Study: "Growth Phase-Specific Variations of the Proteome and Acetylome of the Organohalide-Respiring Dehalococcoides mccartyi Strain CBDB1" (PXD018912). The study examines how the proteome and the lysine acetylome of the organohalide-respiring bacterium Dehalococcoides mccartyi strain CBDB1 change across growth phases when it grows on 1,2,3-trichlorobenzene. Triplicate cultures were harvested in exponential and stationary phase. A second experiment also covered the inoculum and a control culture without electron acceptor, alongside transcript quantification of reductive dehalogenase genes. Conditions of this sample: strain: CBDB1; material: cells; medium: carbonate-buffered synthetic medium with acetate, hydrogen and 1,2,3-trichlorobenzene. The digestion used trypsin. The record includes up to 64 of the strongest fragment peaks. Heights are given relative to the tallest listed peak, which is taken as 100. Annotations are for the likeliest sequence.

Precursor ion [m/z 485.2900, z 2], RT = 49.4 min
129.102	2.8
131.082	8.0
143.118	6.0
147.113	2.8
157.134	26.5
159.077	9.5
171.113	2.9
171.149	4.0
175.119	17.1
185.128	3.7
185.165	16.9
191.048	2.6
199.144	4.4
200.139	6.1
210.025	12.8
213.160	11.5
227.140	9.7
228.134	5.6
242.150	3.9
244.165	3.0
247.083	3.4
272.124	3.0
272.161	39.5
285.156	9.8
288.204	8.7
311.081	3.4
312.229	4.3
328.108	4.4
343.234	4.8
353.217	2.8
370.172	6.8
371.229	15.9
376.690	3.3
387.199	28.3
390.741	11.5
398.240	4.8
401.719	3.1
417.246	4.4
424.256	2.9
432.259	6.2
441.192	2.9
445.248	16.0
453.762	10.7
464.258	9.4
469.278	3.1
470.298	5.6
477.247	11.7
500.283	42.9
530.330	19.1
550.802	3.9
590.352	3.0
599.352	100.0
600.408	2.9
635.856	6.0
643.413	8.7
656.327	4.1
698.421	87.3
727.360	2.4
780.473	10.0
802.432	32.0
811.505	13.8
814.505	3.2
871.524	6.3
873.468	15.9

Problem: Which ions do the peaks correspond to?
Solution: y5 at 599.35, y6 at 698.42, y4 at 500.28, b3 at 272.16, y3 at 387.20, internal AI-CO at 157.13, y1 at 175.12, internal IV-CO at 185.17, b4 at 371.23, y7 at 811.51, internal IV at 213.16, b2 at 159.08, a2 at 131.08, y3-NH3 at 370.17, b5 at 470.30, a4 at 343.23, internal VV at 199.14, internal IVV at 312.23, internal VV-CO at 171.15, internal AI at 185.13, a3 at 244.17, b4-H2O at 353.22

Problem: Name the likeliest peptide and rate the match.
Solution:
1. SAIVVIPDR (confidence 99%)

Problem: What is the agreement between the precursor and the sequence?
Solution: Theory gives m/z 485.2900; the error is then 0.0 ppm.

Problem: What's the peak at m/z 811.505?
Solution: mz=811.505; ion=y7; description=the last 7 residues (IVVIPDR), charge 1+

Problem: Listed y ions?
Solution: y1, y3, y4, y5, y6 and y7.

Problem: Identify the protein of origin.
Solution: Transcription termination/antitermination protein NusA (nusA, A0A916KMJ6), residues 304 to 312.